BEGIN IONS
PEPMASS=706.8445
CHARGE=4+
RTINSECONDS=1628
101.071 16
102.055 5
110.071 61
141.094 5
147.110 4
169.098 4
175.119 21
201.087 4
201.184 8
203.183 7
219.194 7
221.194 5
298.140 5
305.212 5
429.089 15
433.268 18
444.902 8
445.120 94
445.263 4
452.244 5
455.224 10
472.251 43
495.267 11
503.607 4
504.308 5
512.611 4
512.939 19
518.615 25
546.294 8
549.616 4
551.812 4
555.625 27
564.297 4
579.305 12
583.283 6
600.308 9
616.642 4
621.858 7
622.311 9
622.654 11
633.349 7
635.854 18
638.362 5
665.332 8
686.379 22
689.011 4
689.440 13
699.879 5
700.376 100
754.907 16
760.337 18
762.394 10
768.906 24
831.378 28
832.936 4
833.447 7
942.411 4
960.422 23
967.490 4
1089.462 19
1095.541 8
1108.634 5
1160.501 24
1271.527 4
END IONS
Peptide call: (itraq8)-QAEEARLPAEHQAEEAC(cam)QPAER
Reliability: 0.99
Not ruled out: -
Mods: an iTRAQ 8-plex tag on the N-terminus and carbamidomethylation on C17
Formula: C109[13C]7H186N37[15N]O42S
Theoretical neutral mass: 2823.3513 Da
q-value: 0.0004
Source protein: Lipopolysaccharide-responsive and beige-like anchor protein (Lrba, A0A0G2JYR4)
Observed mass: 2823.349 Da
Residues the ladder does not order: A5-R6, P8-A9, P19-E21
Ion assignments: 101.071 -> imm(Q), 102.055 -> imm(E), 110.071 -> imm(H), 169.098 -> PA internal, 175.119 -> y1, 201.087 -> AE internal, 298.140 -> PAE internal, 305.212 -> tag ion, 433.268 -> b1, 455.224 -> y4-NH3, 472.251 -> y4, 495.267 -> b6(2+), 504.308 -> b2, 512.939 -> b11(3+), 551.812 -> b7(2+), 555.625 -> b12(3+), 579.305 -> b13(3+), 583.283 -> y5-NH3, 600.308 -> y5, 633.349 -> b3, 635.854 -> b9(2+), 665.332 -> b15(3+), 689.011 -> b16(3+), 700.376 -> b10(2+), 760.337 -> y6, 762.394 -> b4, 768.906 -> b11(2+), 831.378 -> y7, 832.936 -> b12(2+), 833.447 -> b12(2+)+i, 942.411 -> y8-H2O, 960.422 -> y8, 1089.462 -> y9, 1160.501 -> y10, 1271.527 -> y11-NH3

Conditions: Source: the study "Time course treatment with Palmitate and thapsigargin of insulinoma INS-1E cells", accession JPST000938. Taxonomy: Rattus rattus. Conditions of this sample: material: INS-1E insulinoma cells; strain: INS-1E. Cleaved with trypsin. Instrument: LTQ Orbitrap Velos, HCD.